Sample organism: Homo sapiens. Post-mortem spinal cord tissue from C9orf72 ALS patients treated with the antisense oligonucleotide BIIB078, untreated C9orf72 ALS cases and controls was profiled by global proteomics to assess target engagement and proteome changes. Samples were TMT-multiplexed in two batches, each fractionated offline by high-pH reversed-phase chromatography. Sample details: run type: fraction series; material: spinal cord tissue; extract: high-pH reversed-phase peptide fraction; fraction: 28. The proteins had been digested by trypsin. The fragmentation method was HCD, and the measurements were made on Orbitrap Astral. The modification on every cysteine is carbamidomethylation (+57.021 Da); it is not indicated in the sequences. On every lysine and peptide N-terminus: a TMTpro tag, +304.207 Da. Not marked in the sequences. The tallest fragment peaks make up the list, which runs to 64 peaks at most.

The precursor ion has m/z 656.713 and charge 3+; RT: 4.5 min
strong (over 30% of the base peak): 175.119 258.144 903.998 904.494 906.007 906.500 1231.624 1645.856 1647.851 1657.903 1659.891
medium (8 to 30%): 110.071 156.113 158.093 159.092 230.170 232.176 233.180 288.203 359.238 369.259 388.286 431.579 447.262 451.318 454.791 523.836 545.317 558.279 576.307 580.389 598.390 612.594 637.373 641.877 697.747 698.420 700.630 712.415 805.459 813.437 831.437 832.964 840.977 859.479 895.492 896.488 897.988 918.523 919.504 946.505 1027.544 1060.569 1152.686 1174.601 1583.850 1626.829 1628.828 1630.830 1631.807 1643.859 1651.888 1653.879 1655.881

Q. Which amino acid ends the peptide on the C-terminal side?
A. Arginine, symbol R.

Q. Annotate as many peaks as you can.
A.
mz,ion
175.119,y1 +R
288.203,y2 +L
359.238,y3 +A
545.317,y4 +W
859.479,y7 +SNI
946.505,y8 +S
1060.569,y9 +N
1174.601,y10 +N
1231.624,y11 +G
369.259,b1++ +K
454.791,b3++ +GN
712.415,b8++
805.459,b9++ +W
840.977,b10++ +A
158.093,y1-NH3
159.092,Imm-W

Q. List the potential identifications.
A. KGNNSSNIWALR
How sure: 99%

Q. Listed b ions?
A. b1, b3, b8, b9 and b10.

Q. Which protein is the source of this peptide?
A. Beta-adducin (ADD2, P35612), residues 77 to 88.

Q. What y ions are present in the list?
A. y1, y2, y3, y4, y7, y8, y9, y10 and y11.